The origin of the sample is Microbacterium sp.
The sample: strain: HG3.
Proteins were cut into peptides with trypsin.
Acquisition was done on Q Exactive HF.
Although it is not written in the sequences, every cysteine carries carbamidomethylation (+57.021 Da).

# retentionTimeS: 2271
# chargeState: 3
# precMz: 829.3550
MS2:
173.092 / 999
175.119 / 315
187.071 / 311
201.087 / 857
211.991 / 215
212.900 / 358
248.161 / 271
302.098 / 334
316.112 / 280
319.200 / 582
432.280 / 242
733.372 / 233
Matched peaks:
mz,ion
248.161,y2
319.200,y3
432.280,y4
733.372,y7
201.087,b2
316.112,b3
173.092,a2
187.071,GE internal
302.098,EDG internal
Sequences that fit:
#1 AEDGENPADDTADDHTVADDIATK (confidence 90%)
PTMs: none
Chemical formula: C99H152N28O47
Calculated mass: 2485.0365 Da
Matched intensity: 82%
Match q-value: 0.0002
Neutral mass: 2485.043 Da
Stretches of unproven order: A1-E2, G4-V17, A18-D20, T23-K24